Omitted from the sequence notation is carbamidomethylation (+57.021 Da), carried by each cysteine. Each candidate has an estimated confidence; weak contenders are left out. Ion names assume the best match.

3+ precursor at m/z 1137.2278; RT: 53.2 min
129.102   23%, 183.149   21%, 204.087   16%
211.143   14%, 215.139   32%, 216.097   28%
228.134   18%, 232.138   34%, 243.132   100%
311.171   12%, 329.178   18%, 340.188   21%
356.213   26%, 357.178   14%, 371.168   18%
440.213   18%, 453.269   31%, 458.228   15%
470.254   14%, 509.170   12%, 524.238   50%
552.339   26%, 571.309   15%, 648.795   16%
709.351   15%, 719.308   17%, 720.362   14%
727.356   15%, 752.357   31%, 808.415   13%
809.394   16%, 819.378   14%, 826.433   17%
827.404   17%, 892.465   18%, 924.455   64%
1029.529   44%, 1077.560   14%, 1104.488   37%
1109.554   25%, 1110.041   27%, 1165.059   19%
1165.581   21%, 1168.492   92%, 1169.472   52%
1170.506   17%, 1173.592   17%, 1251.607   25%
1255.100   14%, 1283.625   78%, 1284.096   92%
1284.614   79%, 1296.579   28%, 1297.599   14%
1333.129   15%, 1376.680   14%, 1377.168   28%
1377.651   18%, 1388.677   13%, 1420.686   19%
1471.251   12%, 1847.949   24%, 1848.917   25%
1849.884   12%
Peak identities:
- y2+, 232.138
- y4+, 524.238
- y6+, 752.357
- y10+, 1168.492
- y11+, 1296.579
- y11++, 648.795
- y14++, 819.378
- y16+, 1847.949
- y16++, 924.455
- y18++, 1029.529
- y19++, 1109.554
- y20++, 1173.592
- y21++, 1255.100
- y22++, 1283.625
- y23++, 1333.129
- y24++, 1376.680
- b2+, 243.132
- b3+, 356.213
- b4+, 470.254
- b5+, 571.309
- y10-CH4SO+, 1104.488
- y12-H2O+, 1377.651
- y16-CH4SO++, 892.465
- y20-NH3++, 1165.059
- y22-CH4SO++, 1251.607
- b7-H2O+, 727.356
- b8-H2O+, 826.433
- b8-NH3+, 827.404
- b25-H2O++, 1377.168
- a2+, 215.139
- int(PI-CO), 183.149
- int(PI), 211.143
- int(NT), 216.097
- int(LN), 228.134
- int(LNT-H2O), 311.171
- int(LNT), 329.178
- int(PIE), 340.188
- int(ELN), 357.178
- int(IPIE), 453.269
- int(PIELV), 552.339
Proposed peptides:
1. IELNTSSVGYQCPIPIELVKPM[Oxidation]GDIDYEGR (99%)
Modifications: oxidation on M22 | Molecular formula: C149H237N37O50S2 | Monoisotopic mass: 3408.6581 Da | Error: +1.0 ppm | Matched intensity: 66% | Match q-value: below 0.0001 | Observed mass: 3408.662 Da

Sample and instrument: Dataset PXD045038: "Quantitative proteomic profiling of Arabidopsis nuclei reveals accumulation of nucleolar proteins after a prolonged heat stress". Sample from Arabidopsis thaliana. The peptides result from digestion with trypsin. The mass spectrometer used for acquisition was Q Exactive Plus.